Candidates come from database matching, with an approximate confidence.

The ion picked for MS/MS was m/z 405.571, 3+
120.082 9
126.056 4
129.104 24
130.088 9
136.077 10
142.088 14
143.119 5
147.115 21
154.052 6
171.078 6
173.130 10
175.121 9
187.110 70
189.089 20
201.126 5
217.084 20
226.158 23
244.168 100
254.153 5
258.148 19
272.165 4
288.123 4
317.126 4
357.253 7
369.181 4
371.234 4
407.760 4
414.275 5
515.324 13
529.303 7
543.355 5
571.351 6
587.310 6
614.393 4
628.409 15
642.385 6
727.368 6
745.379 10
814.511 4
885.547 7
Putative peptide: ISEAK(+58.01)LTGIPK, 0.75
Observed mass: 1213.691 Da
Peak assignments: 147.115 [y1 +K]; 244.168 [y2 +P]; 357.253 [y3 +I]; 414.275 [y4 +G]; 515.324 [y5 +T]; 628.409 [y6 +L]; 814.511 [y7 +K(+58.01)]; 407.760 [y7(2+)]; 885.547 [y8 +A]; 201.126 [b2 +IS]; 587.310 [b5 +EAK(+58.01)]; 129.104 [y1-H2O]; 130.088 [y1-NH3]; 226.158 [y2-H2O]; 173.130 [a2]; 189.089 [int SE-CO]; 217.084 [int SE]; 254.153 [int LTG-H2O]; 258.148 [int AK(+58.01)]; 272.165 [int LTG]; 288.123 [int SEA]; 371.234 [int AK(+58.01)L]

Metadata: Sample organism: Sus scrofa. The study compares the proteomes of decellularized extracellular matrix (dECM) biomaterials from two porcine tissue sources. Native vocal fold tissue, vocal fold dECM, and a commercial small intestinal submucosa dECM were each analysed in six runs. Vocal fold dECM made by NaCl lysis, nuclease and isopropanol washes, then cryomilling. Lysates run as a single stacking gel band, reduced with DTT, alkylated with iodoacetic acid, trypsin digested. Nano-LC C18 3 h gradient, Orbitrap Fusion, HCD top speed. Sample details: material: small intestinal submucosa; treatment: decellularized (commercial). The digesting enzyme was trypsin. Which instrument? Orbitrap Fusion.